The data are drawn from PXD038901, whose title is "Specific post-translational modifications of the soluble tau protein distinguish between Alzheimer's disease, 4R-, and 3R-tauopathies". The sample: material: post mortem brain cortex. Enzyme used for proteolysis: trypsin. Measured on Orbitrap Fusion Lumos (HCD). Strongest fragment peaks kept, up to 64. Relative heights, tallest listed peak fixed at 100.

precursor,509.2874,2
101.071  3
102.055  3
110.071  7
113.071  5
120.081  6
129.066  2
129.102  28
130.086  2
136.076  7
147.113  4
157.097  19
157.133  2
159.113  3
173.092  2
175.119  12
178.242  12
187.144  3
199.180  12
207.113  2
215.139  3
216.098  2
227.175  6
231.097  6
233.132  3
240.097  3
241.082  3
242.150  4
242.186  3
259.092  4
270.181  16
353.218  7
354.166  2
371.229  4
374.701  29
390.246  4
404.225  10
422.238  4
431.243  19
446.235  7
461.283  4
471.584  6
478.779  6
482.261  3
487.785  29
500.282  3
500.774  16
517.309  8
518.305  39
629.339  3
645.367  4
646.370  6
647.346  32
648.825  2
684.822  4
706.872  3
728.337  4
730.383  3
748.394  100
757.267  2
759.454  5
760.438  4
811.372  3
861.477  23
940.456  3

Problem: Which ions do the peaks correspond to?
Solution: 101.071 is imm(Q) | 102.055 is imm(E) | 175.119 is y1 | 242.186 is b2 | 353.218 is b3-H2O | 371.229 is b3 | 390.246 is y3 | 482.261 is b4-H2O | 500.282 is prec-H2O²⁺ | 500.774 is prec-NH3²⁺ | 518.305 is y4 | 629.339 is y5-H2O | 647.346 is y5

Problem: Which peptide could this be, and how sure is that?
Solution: KLEEQSKR
How sure: firm, 98%
Runners-up: nothing close

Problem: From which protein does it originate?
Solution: Ras and EF-hand domain-containing protein (RASEF, Q8IZ41), residues 255 to 262.

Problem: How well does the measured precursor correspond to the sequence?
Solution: The theoretical value, m/z 509.2880, yields a relative error of -1.2 ppm.